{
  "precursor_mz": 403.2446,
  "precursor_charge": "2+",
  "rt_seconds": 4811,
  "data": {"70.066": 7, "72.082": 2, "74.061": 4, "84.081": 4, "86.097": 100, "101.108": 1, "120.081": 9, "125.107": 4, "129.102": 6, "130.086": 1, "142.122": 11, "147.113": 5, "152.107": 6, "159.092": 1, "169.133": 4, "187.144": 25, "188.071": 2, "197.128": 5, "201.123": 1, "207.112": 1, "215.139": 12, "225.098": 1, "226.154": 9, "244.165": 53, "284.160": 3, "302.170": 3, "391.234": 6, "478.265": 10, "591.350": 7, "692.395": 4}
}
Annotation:
m/z 147.113: y1+
m/z 244.165: y2+
m/z 391.234: y3+
m/z 478.265: y4+
m/z 591.350: y5+
m/z 692.395: y6+
m/z 215.139: b2+
m/z 129.102: y1-H2O+
m/z 130.086: y1-NH3+
m/z 226.154: y2-H2O+
m/z 197.128: b2-H2O+
m/z 187.144: a2+
m/z 201.123: int. IS
m/z 284.160: int. TIS-H2O
m/z 302.170: int. TIS
m/z 70.066: Imm-P
m/z 74.061: Imm-T
m/z 84.081: Imm-K-NH3
m/z 86.097: Imm-L/I
m/z 101.108: Imm-K
m/z 120.081: Imm-F
Rank 1: LTISFPK
Est. probability: 99%
Modified residues: none
Molecular formula: C39H64N8O10
Calculated monoisotopic mass: 804.4745 Da
Error: +0.1 ppm
Matched intensity: 90%
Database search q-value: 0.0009
Source protein: Gastrotropin (fabp6, Q6IMW5)
Protein positions: 91-97

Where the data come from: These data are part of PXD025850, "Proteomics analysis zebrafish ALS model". The sample was prepared from Danio rerio. Larvae lysed, TCA/acetone precipitation, urea, DTT reduction, iodoacetamide alkylation, trypsin digestion, C18 ZipTip cleanup; Easy-nLC II nanoLC on C18 column coupled to Q Exactive, data-dependent top17, 140 min gradient. Sample conditions: material: whole larvae; time: 6 days post fertilization. Digestion enzyme: trypsin. Spectrometer: Q Exactive.